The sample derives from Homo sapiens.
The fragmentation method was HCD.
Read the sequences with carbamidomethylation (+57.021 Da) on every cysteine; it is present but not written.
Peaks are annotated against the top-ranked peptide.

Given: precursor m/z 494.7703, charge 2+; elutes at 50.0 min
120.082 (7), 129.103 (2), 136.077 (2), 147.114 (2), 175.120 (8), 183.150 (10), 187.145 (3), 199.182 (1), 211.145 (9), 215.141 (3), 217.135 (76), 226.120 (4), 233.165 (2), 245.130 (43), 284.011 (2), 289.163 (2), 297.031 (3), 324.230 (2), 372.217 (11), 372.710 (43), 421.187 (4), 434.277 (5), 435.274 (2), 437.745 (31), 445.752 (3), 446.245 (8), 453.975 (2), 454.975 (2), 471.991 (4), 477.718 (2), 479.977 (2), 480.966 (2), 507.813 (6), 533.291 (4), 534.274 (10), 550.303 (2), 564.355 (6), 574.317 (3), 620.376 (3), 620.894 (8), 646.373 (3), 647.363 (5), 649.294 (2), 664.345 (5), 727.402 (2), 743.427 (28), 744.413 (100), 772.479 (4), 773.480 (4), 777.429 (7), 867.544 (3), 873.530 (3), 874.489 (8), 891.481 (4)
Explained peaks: y1 +R = 175.12, y3 +MN[Deamidated] = 421.19, y4 +L = 534.27, y5 +L = 647.36, y6 +P = 744.41, y6 2+ = 372.71, y7 +F = 891.48, y7 2+ = 446.25, b2 +PF = 245.13, a2 = 217.14, internal PL-CO = 183.15, internal PL = 211.15, internal PLL = 324.23, imm. F = 120.08
Leading candidate: PFPLLMN[Deamidated]R
Est. probability: 99%
Next best: none in contention
From protein: EF-hand domain-containing protein 1 (EFHC1, Q5JVL4)
Position in protein: 287-294
Taxon: Homo sapiens
Precursor neutral mass: 987.526 Da